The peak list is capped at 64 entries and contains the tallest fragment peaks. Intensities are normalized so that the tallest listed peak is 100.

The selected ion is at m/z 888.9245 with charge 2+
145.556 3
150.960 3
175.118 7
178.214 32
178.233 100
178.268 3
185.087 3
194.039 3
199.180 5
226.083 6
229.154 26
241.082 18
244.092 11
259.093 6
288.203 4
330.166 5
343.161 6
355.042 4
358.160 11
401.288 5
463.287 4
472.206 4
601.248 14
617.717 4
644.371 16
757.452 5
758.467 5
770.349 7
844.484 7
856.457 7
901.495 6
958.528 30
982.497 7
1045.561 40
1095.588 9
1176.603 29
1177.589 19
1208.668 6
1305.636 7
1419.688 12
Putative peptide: (ac)-SEVNEMSGGSIGGELLR
Match confidence: 99%
Alternative assignments: n/a
PTMs: acetylation on the N-terminus
Precursor mass error: -0.9 ppm
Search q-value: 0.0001
Observed mass: 1775.834 Da
Residues the ladder does not order: S1-E2, G12-E14
Marked peaks: 175.118 y1, 226.083 internal NE-H2O, 241.082 b2-H2O, 244.092 internal NE, 259.093 b2, 288.203 y2, 330.166 a3, 343.161 internal EVN, 358.160 b3, 401.288 y3, 472.206 b4, 601.248 b5, 644.371 y6, 757.452 y7, 844.484 y8, 901.495 y9, 958.528 y10, 1045.561 y11, 1176.603 y12, 1305.636 y13, 1419.688 y14

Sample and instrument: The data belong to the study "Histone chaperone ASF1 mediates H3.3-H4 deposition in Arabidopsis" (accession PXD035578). The specimen is from Arabidopsis thaliana. Co-immunoprecipitation of epitope-tagged ASF1 from young inflorescences; urea digestion with Lys-C and trypsin; C18 desalting; 140 min nano-LC gradient on an in-house ReproSil C18 column; Orbitrap Fusion/Lumos MS/MS. Sample conditions: strain: Col-0; method: IP-MS, 140 min gradient, Orbitrap. Proteins were cut into peptides with trypsin. The technique used to fragment the peptides was HCD.